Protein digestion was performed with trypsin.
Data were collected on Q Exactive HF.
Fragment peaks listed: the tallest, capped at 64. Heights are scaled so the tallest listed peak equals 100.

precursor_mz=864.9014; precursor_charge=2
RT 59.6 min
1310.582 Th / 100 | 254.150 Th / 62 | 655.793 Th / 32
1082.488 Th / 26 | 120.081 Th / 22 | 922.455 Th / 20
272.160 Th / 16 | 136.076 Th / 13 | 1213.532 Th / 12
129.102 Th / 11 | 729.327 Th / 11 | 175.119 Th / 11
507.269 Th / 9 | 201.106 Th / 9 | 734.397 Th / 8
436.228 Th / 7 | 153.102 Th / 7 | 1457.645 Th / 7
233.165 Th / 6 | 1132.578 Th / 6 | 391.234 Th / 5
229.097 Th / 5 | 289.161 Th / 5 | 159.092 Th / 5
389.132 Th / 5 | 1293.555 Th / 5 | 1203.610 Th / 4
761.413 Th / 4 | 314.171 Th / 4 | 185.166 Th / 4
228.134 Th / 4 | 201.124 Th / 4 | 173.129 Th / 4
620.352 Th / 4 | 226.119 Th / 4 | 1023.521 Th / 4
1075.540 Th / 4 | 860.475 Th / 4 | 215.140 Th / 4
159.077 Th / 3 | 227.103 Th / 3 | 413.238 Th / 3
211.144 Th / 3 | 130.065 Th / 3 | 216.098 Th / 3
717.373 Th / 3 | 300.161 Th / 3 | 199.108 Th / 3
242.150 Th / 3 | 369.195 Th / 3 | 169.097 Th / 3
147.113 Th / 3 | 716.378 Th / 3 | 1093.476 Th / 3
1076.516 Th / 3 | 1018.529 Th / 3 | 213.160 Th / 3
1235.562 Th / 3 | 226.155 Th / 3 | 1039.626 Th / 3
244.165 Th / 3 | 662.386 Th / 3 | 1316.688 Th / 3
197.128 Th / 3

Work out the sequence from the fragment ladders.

Precursor at m/z 864.9014 and 2+, hence neutral mass 1727.788 Da.

y series, C-terminal residue first, counted from water plus a proton (19.018):
y1 175.119: +156.101 = R
y2 289.161: +114.042 = N
y3 436.228: +147.067 = F
y4 507.269: +71.041 = A
y5 620.352: +113.083 = L/I
y6 734.397: +114.045 = N
y8 922.455: +188.058 = possibly G + M (order not shown)
y9 1082.488: +160.033 = C(+57.02)
y10 1213.532: +131.044 = M
y11 1310.582: +97.050 = P
y12 1457.645: +147.063 = F
Delta mass, final y ion to intact peptide (MH+): 271.15 = a gap, not read here

b series from the N-terminal end, starting value H+ (1.007):
b2 159.077: +158.070 = possibly A + S, or G + T (order not shown)
b3 272.160: +113.083 = L/I

Putting the steps together: <158.070>LFPMC(+57.02)<188.058>NLAFNR. This is not a full sequence. I and L are not distinguished.

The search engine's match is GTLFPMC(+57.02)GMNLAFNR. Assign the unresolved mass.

The gap of 158.070 is GT, calculated 158.069.
The gap of 188.058 is GM, calculated 188.062.
The whole peptide comes to 1727.795 Da, against 1727.788 measured.

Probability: 0.99
Annotation:
  1310.58 y11
  254.15 b3-H2O
  655.79 y11^2
  1082.49 y9
  120.08 imm F
  922.46 y8
  272.16 b3
  1213.53 y10
  729.33 y12^2
  175.12 y1
  507.27 y4
  734.40 y6
  436.23 y3
  1457.65 y12
  289.16 y2
  389.13 int PMC(+57.02)
  228.13 int NL
  620.35 y5
  215.14 int TL
  159.08 b2
  717.37 y6-NH3
  244.17 a3
  197.13 int TL-H2O
Likely co-fragmented peptide: DVVVLAGGPAYNVELGR/2 at m/z 864.97, with b3 314.17, b4 413.24, y9 1018.53, y11 1132.58, y12 1203.61, y13 1316.69